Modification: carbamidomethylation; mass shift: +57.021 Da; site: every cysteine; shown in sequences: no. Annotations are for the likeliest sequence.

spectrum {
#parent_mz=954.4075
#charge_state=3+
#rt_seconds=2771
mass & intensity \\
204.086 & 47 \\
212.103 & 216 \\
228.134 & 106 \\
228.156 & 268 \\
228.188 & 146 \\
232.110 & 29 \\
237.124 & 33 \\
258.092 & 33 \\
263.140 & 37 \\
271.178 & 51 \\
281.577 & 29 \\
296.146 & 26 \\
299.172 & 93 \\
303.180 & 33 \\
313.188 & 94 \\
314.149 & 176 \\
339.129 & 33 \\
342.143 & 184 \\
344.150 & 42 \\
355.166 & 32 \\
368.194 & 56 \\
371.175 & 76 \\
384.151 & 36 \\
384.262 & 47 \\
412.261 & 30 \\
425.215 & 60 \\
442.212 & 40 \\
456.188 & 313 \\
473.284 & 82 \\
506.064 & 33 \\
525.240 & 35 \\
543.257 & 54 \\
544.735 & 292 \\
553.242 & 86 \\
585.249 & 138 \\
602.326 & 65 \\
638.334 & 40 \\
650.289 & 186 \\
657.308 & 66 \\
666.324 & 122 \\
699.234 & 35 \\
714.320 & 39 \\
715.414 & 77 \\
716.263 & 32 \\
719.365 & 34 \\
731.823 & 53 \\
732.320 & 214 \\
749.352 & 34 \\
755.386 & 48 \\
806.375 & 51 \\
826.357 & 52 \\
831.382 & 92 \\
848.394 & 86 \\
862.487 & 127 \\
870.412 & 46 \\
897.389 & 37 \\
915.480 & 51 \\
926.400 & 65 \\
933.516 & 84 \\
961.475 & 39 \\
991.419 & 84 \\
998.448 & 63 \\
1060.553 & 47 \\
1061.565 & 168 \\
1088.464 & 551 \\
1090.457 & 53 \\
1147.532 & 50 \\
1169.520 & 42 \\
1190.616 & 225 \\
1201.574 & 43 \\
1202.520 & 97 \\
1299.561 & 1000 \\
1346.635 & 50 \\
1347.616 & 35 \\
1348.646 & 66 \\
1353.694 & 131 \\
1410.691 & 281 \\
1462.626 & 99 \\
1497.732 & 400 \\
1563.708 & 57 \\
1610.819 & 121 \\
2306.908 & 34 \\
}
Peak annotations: 425.215 (y3 +SYR), 585.249 (y4 +C), 732.320 (y5 +F), 831.382 (y6 +V), 991.419 (y7 +C), 1088.464 (y8 +P), 544.735 (y8(2+)), 1202.520 (y9 +N), 1299.561 (y10 +P), 650.289 (y10(2+)), 1462.626 (y11 +Y), 731.823 (y11(2+)), 342.143 (b2 +[+26.0157]-EW), 456.188 (b3 +N), 553.242 (b4 +P), 666.324 (b5 +I), 826.357 (b6 +C), 897.389 (b7 +A), 998.448 (b8 +T), 1169.520 (b10 +NG), 314.149 (a2), 638.334 (a5), 212.103 (NP internal), 258.092 (PC internal), 371.175 (PIC internal), 442.212 (PICA internal), 543.257 (PICAT internal), 657.308 (PICATN internal)
Rank 1: [+26.0157]-EWNPICATNGETYPNPCVFCSYR
Probability correct: 0.90
PTMs: an acetaldehyde adduct on the N-terminus; Calculated mass: 2860.2044 Da; Mass error: -1.3 ppm; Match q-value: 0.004; Taxon: Equus caballus

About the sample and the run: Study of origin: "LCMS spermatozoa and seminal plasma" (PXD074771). Biological source: Equus caballus. Paired proteomic comparison of seminal plasma and spermatozoa fractions obtained from the same ejaculates of adult stallions. The aim is to compare abundance-based functional specialization between the two semen compartments. Ejaculates separated into seminal plasma and sperm pellet; proteins digested and analysed by Vanquish nanoLC with Orbitrap Exploris 240 in DDA mode; Sequest HT search against horse UniProt proteome, 1% FDR. The sample: material: seminal plasma. Proteolytic enzyme: trypsin. Ion dissociation was performed by HCD.